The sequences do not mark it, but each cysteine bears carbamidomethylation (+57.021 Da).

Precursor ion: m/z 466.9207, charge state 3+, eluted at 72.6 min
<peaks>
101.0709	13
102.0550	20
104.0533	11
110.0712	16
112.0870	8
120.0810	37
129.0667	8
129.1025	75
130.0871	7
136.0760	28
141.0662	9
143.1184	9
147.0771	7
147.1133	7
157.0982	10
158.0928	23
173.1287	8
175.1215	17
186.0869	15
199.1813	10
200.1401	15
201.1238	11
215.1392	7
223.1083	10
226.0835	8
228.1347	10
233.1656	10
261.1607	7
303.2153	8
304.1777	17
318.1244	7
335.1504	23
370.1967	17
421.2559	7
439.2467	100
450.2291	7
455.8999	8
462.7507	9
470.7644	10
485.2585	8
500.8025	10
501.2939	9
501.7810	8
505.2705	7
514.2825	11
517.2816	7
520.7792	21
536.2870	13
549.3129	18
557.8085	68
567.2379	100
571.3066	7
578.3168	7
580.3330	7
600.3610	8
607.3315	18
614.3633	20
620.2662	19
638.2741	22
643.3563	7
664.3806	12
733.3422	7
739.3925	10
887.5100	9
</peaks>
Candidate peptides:
#1 NAVSSYIKDVFR [0.99]
Modified residues: none
Molecular formula: C63H99N17O19
Calculated mass: 1397.7303 Da
Intensity explained: 28%
Backbone bonds with an ion: 8 of 11
Order not shown by the fragments: N1-A2, Y6-I7, V10-F11
Fragment ions: 112.0870: imm(R-NH3); 120.0810: imm(F); 136.0760: imm(Y); 158.0928: a2; 175.1215: y1; 186.0869: b2; 304.1777: y2-H2O; 421.2559: y3; 470.7644: y7 2+; 505.2705: y8-H2O 2+; 514.2825: y8 2+; 536.2870: y4; 557.8085: y9 2+; 607.3315: y10 2+; 664.3806: y5

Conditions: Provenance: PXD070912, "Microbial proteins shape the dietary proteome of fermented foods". Sample conditions: material: tempeh; extract: SDS lysate, S-Trap tryptic peptides. Peptides were generated by digestion with trypsin. MS/MS on Orbitrap Exploris 480, fragmentation by HCD.